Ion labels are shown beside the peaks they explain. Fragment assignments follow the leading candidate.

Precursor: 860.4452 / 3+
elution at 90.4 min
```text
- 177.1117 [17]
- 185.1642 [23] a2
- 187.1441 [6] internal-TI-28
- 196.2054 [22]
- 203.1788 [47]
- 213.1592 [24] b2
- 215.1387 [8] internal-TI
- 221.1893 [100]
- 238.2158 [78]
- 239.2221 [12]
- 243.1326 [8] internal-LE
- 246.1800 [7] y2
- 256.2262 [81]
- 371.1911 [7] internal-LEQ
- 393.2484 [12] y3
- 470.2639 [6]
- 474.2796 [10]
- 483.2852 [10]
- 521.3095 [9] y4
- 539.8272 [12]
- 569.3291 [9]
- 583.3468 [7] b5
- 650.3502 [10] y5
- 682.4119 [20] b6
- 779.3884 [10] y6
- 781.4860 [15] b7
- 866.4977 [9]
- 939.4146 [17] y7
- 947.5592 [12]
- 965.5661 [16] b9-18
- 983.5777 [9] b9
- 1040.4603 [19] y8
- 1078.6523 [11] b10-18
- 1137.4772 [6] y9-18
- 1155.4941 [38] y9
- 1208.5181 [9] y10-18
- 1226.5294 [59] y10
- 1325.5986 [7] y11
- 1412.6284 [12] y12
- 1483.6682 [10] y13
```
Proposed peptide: LVLEQVVTTIASVADTC(cam)EEQFVK
Match probability: 0.99
Not ruled out: none close
Modifications: carbamidomethylation on C17; Formula: C113H187N27O39S; Error: -2.4 ppm; Matched intensity: 47%; Bond coverage: 17 of 22; Taxon: Nasonia vitripennis; Residues the ladder does not order: L1-V2, L3-Q5, V22-K23

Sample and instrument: The sample was sourced from Nasonia vitripennis. Proteins were proteolysed with trypsin. These spectra were measured on Q Exactive HF.